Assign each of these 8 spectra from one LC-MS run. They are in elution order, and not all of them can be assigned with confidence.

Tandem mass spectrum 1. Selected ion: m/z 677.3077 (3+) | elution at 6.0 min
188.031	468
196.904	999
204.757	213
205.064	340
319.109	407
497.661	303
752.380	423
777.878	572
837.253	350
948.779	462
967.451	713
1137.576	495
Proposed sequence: GM(+15.99)NASGGSSQGLSQGPHAGQ(+0.98)GK (prob. 0.50)
Ions assigned:
205.064: b2
319.109: b3
752.380: y8
967.451: y10
1137.576: y12

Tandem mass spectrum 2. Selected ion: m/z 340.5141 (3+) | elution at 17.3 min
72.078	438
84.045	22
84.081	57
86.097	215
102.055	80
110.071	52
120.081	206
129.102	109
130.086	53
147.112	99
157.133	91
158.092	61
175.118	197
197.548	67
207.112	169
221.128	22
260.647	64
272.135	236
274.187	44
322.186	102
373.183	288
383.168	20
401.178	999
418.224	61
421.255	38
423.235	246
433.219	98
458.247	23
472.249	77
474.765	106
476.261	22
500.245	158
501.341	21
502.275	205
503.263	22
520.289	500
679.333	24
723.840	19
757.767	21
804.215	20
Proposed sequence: RDEVPTFR (prob. 0.99)
Calculated mass: 1018.5196 Da | Error: +0.9 ppm | Species: Sordaria macrospora | Residues whose order the peaks leave open: R1-D2
Ions assigned:
84.045: E-H2O immonium
102.055: E immonium
120.081: F immonium
158.092: y1-NH3
175.118: y1
260.647: y4++
272.135: b2
322.186: y2
373.183: a3
383.168: b3-H2O
401.178: b3
423.235: y3
472.249: a4
500.245: b4
502.275: y4-H2O
503.263: y4-NH3
520.289: y4

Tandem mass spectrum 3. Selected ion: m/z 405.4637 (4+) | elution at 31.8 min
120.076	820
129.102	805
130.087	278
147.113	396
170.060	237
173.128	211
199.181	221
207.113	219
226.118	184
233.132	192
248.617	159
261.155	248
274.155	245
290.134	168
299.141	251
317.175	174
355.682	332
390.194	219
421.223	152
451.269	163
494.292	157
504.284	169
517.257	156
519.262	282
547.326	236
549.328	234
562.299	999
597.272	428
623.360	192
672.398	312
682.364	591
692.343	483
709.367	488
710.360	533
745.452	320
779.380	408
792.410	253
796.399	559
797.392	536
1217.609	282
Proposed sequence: ISHRDTLSFAT(-18.01)FNK (prob. 0.85)
Calculated mass: 1617.8263 Da | Error: -0.4 ppm | Species: Sordaria macrospora | Residues whose order the peaks leave open: I1-T6, A10-F12
Ions assigned:
129.102: y1-H2O
130.087: y1-NH3
147.113: y1
173.128: a2
261.155: y2
355.682: b6++
390.194: y7-NH3++
562.299: y5
682.364: a6
692.343: b6-H2O
709.367: y6
710.360: b6
779.380: y7-NH3
796.399: y7

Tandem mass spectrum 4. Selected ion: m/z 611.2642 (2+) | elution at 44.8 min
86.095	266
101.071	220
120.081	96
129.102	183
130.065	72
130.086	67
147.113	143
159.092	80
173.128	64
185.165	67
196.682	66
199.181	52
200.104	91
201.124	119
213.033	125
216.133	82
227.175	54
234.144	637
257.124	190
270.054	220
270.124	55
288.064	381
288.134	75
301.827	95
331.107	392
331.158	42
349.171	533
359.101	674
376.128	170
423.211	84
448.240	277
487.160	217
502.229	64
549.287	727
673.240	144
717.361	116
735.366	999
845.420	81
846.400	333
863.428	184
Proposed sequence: C(+39.99)SGAQWTVDSK (prob. 0.75)
Ions assigned:
101.071: Q immonium
129.102: y1-H2O
130.086: y1-NH3
147.113: y1
159.092: W immonium
173.128: int TV-CO
200.104: int AQ
201.124: int TV
213.033: b2-H2O
216.133: y2-H2O
234.144: y2
257.124: int GAQ
270.054: b3-H2O
270.124: int WT-H2O
288.064: b3
288.134: int WT
331.107: a4
331.158: y3-H2O
349.171: y3
359.101: b4
423.211: y7-H2O++
448.240: y4
487.160: b5
502.229: int WTVD
549.287: y5
673.240: b6
717.361: y6-H2O
735.366: y6
845.420: y7-H2O
846.400: y7-NH3
863.428: y7

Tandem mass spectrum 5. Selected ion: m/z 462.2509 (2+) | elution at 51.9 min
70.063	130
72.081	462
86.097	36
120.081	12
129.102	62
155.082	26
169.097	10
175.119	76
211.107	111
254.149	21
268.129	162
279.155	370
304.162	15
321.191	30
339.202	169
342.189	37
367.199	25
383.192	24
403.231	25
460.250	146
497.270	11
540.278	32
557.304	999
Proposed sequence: LN(-17.03)GVPGVER (prob. 0.75)
Ions assigned:
70.063: P immonium
72.081: V immonium
86.097: L/I immonium
155.082: int PG
175.119: y1
211.107: b2
254.149: int GVP
268.129: b3
279.155: y5++
304.162: y2
339.202: a4
367.199: b4
383.192: int PGVE
403.231: y3
460.250: y4
540.278: y5-NH3
557.304: y5

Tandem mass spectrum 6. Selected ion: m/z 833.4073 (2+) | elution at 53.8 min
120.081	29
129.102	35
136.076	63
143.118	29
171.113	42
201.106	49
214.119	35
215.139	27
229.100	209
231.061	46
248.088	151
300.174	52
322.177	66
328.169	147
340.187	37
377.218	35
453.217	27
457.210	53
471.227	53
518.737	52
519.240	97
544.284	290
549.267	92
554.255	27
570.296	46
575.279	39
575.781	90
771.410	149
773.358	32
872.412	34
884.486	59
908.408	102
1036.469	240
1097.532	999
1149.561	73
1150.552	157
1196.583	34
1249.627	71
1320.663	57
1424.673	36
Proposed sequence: NAIEHDDIQIVAVND (prob. 0.75)
Ions assigned:
231.061: y2-NH3
248.088: y2
518.737: b9++
575.279: b10++
908.408: b8
1036.469: b9
1149.561: b10

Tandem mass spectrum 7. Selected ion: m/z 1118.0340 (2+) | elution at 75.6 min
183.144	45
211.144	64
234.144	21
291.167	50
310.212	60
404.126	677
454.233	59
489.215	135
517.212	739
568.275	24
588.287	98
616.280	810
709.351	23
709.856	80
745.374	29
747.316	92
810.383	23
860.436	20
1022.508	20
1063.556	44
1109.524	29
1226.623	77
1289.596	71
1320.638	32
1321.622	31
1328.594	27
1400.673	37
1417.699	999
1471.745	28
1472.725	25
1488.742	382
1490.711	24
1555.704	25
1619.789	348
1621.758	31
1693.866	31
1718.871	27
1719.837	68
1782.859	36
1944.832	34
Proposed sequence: C(+39.99)YPLVMAPGAERPELNYGSK (prob. 0.70)
Ions assigned:
211.144: int PL
234.144: y2
291.167: y3
310.212: int PLV
404.126: b3
454.233: y4
489.215: a4
517.212: b4
568.275: y5
588.287: y10-NH3++
616.280: b5
709.351: y13++
747.316: b6
810.383: y7
1063.556: y9
1109.524: precursor-NH3++
1320.638: y12
1328.594: b12
1400.673: y13-NH3
1417.699: y13
1471.745: y14-NH3
1488.742: y14
1619.789: y15
1718.871: y16

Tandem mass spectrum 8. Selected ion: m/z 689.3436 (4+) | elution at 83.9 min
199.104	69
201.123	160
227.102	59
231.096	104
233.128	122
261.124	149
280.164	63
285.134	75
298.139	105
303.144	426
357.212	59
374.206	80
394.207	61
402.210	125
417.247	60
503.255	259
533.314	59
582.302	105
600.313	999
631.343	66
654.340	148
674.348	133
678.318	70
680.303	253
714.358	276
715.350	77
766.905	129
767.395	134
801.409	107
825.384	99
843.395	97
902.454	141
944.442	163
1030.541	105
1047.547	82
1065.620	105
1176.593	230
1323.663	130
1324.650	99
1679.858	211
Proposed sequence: DLKPEAFTKPYLEFMTENPTVFH (prob. 0.99)
Calculated mass: 2753.3411 Da | Error: +1.5 ppm | Species: Sordaria macrospora | Residues whose order the peaks leave open: D1-K3, P4-A6, P10-E13, F22-H23
Ions assigned:
201.123: a2
227.102: int PE
231.096: int TE
233.128: int PY-CO
261.124: int PY
285.134: y2-H2O
298.139: int PEA
303.144: y2
357.212: b3
374.206: int PYL
402.210: y3
503.255: y4
582.302: y5-H2O
600.313: y5
654.340: b6
674.348: int PEAFTK
714.358: y6
766.905: b13++
801.409: b7
825.384: y7-H2O
843.395: y7
902.454: b8
944.442: y8
1030.541: b9
1679.858: b14

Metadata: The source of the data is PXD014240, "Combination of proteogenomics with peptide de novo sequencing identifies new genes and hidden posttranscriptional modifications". The sample originates from Sordaria macrospora. The sample: strain: R19027 (wild type); genotype: wild type; genome: PRJNA391581; material: mycelium; time: 7 days; medium: BMM liquid medium; method: trypsin digestion, pH 8. The digestion used trypsin.